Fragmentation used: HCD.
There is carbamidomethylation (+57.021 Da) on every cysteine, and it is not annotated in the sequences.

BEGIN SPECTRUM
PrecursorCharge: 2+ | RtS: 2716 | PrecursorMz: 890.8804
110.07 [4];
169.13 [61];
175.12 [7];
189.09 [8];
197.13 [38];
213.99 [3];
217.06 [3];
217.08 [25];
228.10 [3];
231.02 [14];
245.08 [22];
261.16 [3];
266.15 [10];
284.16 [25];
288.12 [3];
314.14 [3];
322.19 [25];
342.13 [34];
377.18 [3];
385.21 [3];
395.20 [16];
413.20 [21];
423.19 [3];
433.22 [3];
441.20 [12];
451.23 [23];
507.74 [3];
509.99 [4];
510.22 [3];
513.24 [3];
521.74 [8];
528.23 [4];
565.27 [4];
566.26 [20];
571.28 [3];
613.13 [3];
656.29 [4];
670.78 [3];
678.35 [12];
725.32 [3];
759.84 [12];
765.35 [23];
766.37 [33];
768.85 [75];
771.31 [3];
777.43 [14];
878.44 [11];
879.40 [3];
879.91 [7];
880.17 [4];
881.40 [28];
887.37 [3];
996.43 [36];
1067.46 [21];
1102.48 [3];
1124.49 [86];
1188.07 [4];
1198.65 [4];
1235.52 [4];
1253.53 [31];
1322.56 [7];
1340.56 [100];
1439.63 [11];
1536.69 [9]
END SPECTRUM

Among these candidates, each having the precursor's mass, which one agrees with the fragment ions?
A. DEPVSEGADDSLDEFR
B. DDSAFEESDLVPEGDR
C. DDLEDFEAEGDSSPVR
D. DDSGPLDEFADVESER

Option A, DEPVSEGADDSLDEFR. Matched ions (b and y): 19 for A, 1 for B, 1 for C and 1 for D.

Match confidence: very high, 99%
Fragment ions:
* 169.13 = int. PV-CO
* 175.12 = y1+
* 197.13 = int. PV
* 217.08 = a2+
* 245.08 = b2+
* 266.15 = int. PVS-H2O
* 284.16 = int. PVS
* 314.14 = a3+
* 322.19 = y2+
* 342.13 = b3+
* 413.20 = a4+
* 423.19 = b4-H2O+
* 433.22 = y3-H2O+
* 441.20 = b4+
* 451.23 = y3+
* 510.22 = b5-H2O+
* 528.23 = b5+
* 566.26 = y4+
* 670.78 = y12++
* 759.84 = y14-H2O++
* 766.37 = y6+
* 768.85 = y14++
* 881.40 = y7+
* 996.43 = y8+
* 1067.46 = y9+
* 1124.49 = y10+
* 1235.52 = y11-H2O+
* 1253.53 = y11+
* 1322.56 = y12-H2O+
* 1340.56 = y12+
* 1439.63 = y13+
* 1536.69 = y14+